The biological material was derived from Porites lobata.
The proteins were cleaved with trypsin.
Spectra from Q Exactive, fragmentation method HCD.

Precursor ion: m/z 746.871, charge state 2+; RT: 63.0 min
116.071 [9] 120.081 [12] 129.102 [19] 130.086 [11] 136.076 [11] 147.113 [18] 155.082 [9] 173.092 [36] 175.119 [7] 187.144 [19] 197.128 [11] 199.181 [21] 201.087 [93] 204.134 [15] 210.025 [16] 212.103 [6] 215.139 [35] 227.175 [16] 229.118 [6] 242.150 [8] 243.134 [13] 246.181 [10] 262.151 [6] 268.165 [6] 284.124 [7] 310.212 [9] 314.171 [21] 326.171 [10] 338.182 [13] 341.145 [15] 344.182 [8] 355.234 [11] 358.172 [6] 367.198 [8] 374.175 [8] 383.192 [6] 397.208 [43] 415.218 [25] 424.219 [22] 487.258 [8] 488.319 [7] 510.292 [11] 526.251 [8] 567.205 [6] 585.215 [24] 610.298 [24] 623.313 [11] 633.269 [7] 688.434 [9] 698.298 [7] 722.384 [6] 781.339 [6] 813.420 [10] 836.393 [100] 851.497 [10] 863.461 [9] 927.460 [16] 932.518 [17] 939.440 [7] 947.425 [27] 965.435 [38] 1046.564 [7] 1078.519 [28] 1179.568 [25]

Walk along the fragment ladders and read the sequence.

Precursor neutral mass is 1491.727 Da (m/z 746.871, charge state 2+).

From the C-terminus, the y series, with water plus one proton (19.018) as its origin:
y1 147.113: +128.095 = K
y2 204.134: +57.021 = G
y3 367.198: +163.064 = Y
y4 424.219: +57.021 = G
y5 610.298: +186.079 = W
y7 836.393: +226.095 = a mass that would fit E + P
y8 965.435: +129.042 = E
y9 1078.519: +113.084 = L/I
y10 1179.568: +101.049 = T
The whole peptide (MH+) lies 313.17 above the last y ion, matching an open gap

With a proton (1.007) as the starting point, the b ladder from the N-terminus reads:
b2 201.087: +200.080 = a mass that would fit A + E
b3 314.171: +113.084 = L/I
b4 415.218: +101.047 = T

The steps fix (200.080 Da)LTLE(226.095 Da)WGYGK, where a mass stands for residues that they leave open. I and L are not distinguished.

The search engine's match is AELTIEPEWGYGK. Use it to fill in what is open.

The gap of 200.080 is AE, calculated 200.080.
The gap of 226.095 is PE, calculated 226.095.
The peptide's calculated mass is 1491.725 Da.

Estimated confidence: 99%
Fragment assignments: 129.102 y_1-H2O+; 130.086 y_1-NH3+; 136.076 imm Y; 147.113 y_1+; 173.092 a_2+; 187.144 internal LT-CO; 197.128 internal LT-H2O; 201.087 b_2+; 204.134 y_2+; 215.139 internal LT; 243.134 internal EL; 314.171 b_3+; 326.171 internal ELT-H2O; 344.182 internal ELT; 367.198 y_3+; 397.208 b_4-H2O+; 415.218 b_4+; 424.219 y_4+; 510.292 b_5-H2O+; 610.298 y_5+; 633.269 internal PEWGY; 836.393 y_7+; 947.425 y_8-H2O+; 965.435 y_8+; 1078.519 y_9+; 1179.568 y_10+